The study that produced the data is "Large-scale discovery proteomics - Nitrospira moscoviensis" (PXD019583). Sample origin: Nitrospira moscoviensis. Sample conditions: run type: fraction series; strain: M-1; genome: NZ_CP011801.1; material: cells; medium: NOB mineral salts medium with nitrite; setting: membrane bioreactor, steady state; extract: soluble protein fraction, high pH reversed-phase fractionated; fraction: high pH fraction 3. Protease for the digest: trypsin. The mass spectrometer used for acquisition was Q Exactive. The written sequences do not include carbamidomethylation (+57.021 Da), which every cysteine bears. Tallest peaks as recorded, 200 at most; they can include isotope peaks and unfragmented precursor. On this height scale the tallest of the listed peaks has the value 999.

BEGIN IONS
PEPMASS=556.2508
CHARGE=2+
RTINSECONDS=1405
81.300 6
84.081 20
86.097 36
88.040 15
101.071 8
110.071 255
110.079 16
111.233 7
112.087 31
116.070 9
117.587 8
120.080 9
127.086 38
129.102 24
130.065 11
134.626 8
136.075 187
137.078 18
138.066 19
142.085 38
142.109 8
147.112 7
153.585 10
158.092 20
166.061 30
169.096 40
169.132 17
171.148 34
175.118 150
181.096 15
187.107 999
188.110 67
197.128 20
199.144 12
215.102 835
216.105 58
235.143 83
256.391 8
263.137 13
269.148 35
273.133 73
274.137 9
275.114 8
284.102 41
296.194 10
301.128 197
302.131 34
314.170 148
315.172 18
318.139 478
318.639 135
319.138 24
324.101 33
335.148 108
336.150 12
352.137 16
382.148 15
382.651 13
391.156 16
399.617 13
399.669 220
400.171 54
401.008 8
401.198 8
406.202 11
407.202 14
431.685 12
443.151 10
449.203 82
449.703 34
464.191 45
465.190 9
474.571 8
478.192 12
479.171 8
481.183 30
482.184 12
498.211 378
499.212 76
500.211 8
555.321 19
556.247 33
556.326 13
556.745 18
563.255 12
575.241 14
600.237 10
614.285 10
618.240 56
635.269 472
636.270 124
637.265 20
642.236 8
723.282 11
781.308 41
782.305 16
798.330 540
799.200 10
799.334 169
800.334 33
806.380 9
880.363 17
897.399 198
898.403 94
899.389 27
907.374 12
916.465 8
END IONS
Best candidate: DVVYHYCR (high)
Modified residues: only the fixed ones
Formula: C49H70N14O14S
Mass error: -4.2 ppm
Matched intensity: 89%
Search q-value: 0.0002
Source protein: Putative Ferredoxin-NADP(+) reductase (NITMOv2_2087, A0A0K2GCC5)
Protein positions: 127-134
Protein's organism: Nitrospira moscoviensis
Precursor neutral mass: 1110.487 Da
Peak labels:
- 187.107: a2
- 215.102: b2
- 798.330: y5
- 318.139: y4++
- 635.269: y4
- 498.211: y3
- 110.071: immonium H
- 399.669: y5++
- 897.399: y6
- 301.128: internal YH
- 136.075: immonium Y
- 799.334: y5 iso1
- 175.118: y1
- 314.170: b3
- 318.639: y4++ iso1
- 636.270: y4 iso1
- 335.148: y2
- 898.403: y6 iso1
- 235.143: internal VY-CO
- 449.203: y6++
- 499.212: y3 iso1
- 273.133: internal YH-CO
- 188.110: a2 iso1
- 216.105: b2 iso1
- 618.240: y4-NH3
- 400.171: y5++ iso1
- 464.191: internal YHY
- 781.308: y5-NH3
- 302.131: internal YH iso1
- 449.703: y6++ iso1
- 171.148: internal VV-CO
- 800.334: y5 iso2
- 324.101: internal YC
- 556.247: parent++
- 112.087: immonium R-NH3
- 481.183: y3-NH3
- 319.138: y4++ iso2
- 158.092: y1-NH3
- 556.745: parent++ iso1
- 137.078: immonium Y iso1
- 315.172: b3 iso1
- 391.156: y5-NH3++
- 782.305: y5-NH3 iso1
- 88.040: a1
- 263.137: internal VY
- 336.150: y2 iso1
- 563.255: internal VYHY
- 482.184: y3-NH3 iso1
- 199.144: internal VV
- 614.285: b5
- 465.190: internal YHY iso1
- 274.137: internal YH-CO iso1
- 500.211: y3 iso2